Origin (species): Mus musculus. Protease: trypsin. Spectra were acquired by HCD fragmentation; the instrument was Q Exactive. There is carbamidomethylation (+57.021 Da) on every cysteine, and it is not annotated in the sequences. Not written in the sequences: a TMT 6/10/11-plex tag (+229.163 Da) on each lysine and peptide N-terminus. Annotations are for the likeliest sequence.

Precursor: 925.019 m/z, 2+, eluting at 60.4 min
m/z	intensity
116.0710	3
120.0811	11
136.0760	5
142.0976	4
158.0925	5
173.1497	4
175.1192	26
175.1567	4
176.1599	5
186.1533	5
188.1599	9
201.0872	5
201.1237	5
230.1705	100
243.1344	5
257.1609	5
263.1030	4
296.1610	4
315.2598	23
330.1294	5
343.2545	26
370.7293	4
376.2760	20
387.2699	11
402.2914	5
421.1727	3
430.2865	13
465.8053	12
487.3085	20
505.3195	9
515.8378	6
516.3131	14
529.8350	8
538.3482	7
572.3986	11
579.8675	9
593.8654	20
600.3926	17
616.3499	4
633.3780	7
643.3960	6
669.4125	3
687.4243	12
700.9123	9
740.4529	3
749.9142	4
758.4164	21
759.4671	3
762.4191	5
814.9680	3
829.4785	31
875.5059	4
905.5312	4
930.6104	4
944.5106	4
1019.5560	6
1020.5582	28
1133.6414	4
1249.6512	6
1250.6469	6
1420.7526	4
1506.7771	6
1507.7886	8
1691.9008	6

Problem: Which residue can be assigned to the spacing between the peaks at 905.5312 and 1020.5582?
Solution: With a residue mass of 115.0269, aspartate (D) matches the gap of 115.0270.

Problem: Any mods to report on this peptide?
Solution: Modifications to report: none.

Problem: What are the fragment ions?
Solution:
y1	175.1192
y3	387.2699
y4	516.3131
y7	829.4785
y8	944.5106
y11	1249.6512
y14	1506.7771
b1	343.2545
b2	430.2865
b3	487.3085
b4	600.3926
b5	687.4243
b7	905.5312
b8	1020.5582
b9	1133.6414
y1-NH3	158.0925
y2-NH3	257.1609
b5-H2O	669.4125
b6-H2O	740.4529
a1	315.2598
a2	402.2914
a4	572.3986
internal AE	201.0872
internal LS	201.1237
internal EL	243.1344
internal FD	263.1030
internal AEE	330.1294
internal SAFD	421.1727
imm F	120.0811
tag ion	230.1705
y11 iso1	1250.6469
y14 iso1	1507.7886

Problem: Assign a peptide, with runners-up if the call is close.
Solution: LSGLSAFDIAEELVR
Posterior probability: 99%

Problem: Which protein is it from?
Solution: Methyl-CpG-binding domain protein 3 (Mbd3, Q9Z2D8), residues 143 to 157.

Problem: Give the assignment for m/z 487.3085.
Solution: The ion observed at m/z 487.3085 is b3. It represents the first 3 residues (LSG), charge 1+.